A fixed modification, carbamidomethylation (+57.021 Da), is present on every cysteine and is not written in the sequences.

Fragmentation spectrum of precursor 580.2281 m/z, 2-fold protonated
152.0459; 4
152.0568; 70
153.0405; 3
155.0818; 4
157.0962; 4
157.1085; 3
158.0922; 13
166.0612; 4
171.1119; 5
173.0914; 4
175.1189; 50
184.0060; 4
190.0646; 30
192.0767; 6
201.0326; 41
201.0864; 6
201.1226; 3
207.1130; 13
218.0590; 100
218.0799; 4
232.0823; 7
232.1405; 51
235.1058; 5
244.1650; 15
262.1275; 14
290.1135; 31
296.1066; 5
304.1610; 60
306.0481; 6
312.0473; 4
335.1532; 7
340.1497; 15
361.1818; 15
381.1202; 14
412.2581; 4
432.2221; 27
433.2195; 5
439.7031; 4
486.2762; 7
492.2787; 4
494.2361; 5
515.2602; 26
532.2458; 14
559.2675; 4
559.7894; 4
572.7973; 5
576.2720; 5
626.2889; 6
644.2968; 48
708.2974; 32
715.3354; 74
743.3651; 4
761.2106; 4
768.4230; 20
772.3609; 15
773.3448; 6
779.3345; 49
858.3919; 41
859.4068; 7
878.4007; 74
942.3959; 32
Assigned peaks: y1 at 175.1189, y2 at 232.1405, y3 at 361.1818, y4 at 432.2221, y6 at 708.2974, y7 at 779.3345, y8 at 942.3959, b2 at 218.0590, b3 at 381.1202, y1-H2O at 157.1085, y1-NH3 at 158.0922, y5-CH4SO at 515.2602, y6-CH4SO at 644.2968, y7-CH4SO at 715.3354, y8-CH4SO at 878.4007, a2 at 190.0646
Rank 1: GCYAEM[Oxidation]AEGR (0.99)
Modifications: oxidation on M6
Matched intensity: 56%
Bond coverage: 7 of 9
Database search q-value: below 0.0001
Source protein: Xanthine dehydrogenase family protein, large subunit (SPO3019, Q5LP33)
Location: 201-210
Organism: Ruegeria pomeroyi
Observed mass: 1158.442 Da
Order taken from the database: G1-C2, E5-M6

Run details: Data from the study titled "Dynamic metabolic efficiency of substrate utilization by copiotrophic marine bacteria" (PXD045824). Species in the dataset: Alteromonas macleodii and Ruegeria pomeroyi DSS-3. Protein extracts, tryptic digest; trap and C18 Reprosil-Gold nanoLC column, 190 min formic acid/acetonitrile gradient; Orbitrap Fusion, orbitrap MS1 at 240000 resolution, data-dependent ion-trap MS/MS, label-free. Sample details: strain: DSS-3; material: cells; medium: glucose + acetate. For digestion, trypsin was used. These spectra were measured on Orbitrap Fusion.